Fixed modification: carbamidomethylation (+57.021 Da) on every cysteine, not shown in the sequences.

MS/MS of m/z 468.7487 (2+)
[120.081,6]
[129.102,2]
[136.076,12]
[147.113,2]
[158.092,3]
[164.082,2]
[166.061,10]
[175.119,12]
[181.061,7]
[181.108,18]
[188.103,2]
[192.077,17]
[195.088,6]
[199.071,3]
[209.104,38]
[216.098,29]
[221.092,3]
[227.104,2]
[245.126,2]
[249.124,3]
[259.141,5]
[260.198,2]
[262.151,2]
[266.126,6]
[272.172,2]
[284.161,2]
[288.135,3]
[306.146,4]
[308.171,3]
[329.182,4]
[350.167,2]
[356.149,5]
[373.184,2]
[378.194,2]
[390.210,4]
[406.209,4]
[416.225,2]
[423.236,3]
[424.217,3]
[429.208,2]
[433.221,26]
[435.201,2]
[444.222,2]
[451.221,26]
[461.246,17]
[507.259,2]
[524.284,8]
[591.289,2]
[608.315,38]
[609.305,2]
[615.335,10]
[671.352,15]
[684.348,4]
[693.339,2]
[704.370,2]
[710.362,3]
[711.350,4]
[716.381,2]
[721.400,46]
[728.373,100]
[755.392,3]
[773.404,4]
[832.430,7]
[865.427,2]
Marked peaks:
y1 175.12
y2 262.15
y3 390.21
y4 461.25
y5 608.32
y6 721.40
b2 216.10
b3 329.18
y1-NH3 158.09
y2-NH3 245.13
y3-NH3 373.18
y4-NH3 444.22
y5-NH3 591.29
y6-NH3 704.37
y7-NH3 832.43
y7-H2O 2+ 416.23
b2-NH3 199.07
a2 188.10
imm(F) 120.08
Rank 1: SQLFAQSR (0.99)
Mods: none | Mass error: +0.4 ppm | Cleavages seen: 6 of 7 | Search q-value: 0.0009 | From protein: Acyl-CoA dehydrogenase family member 11 (Acad11, Q80XL6) | Order not fixed by the main ion series: S1-Q2
Likely interfering peptide: AHGFTFTR (2+, m/z 468.74): b2 209.10, b3 266.13, y3 423.24, y4 524.28, y5 671.35, y6 728.37, y7 865.43

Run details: The sample analysed here came from Mus musculus. Sample details: material: liver; extract: carbamyl-lysine peptide immunoenrichment. Protease: trypsin. Tandem mass spectra were obtained on Orbitrap Fusion Lumos by means of HCD fragmentation.